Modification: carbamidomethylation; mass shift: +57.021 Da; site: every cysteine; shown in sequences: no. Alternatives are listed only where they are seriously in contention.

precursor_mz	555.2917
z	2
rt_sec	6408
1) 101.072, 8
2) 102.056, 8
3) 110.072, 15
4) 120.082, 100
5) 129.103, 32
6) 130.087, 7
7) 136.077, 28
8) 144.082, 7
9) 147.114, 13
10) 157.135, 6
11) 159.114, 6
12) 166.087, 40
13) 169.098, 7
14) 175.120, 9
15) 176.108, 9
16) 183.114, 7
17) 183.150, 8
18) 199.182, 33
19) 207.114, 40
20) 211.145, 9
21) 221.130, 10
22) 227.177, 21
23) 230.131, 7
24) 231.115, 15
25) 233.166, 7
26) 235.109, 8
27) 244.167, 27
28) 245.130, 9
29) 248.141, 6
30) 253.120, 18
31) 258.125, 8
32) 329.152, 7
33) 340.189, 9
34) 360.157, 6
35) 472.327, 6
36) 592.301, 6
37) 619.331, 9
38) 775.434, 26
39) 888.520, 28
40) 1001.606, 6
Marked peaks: immonium E = 102.056, immonium F = 120.082, y_1-H2O = 129.103, y_1-NH3 = 130.087, y_1 = 147.114, a_2 = 221.130, b_2-H2O = 231.115, y_2 = 244.167, internal EIP = 340.189, b_3-H2O = 360.157, y_5 = 619.331
Likeliest peptide: FTEIPFMPK
Estimated probability: 0.90
Mods: none; Elemental formula: C54H80N10O13S; Precursor mass error: +5.5 ppm; Explained intensity: 37%; Bonds covered: 3 of 8; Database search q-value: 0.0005; Species: Candida albicans; Order not shown by the fragments: F1-I4, P5-M7

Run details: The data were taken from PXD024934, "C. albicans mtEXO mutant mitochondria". The sample comes from Candida albicans. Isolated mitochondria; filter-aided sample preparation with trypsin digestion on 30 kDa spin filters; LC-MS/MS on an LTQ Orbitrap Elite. Sample conditions: material: isolated mitochondria; extract: FASP trypsin digest. Protease for the digest: trypsin. Fragmentation: HCD; instrument: LTQ Orbitrap Elite.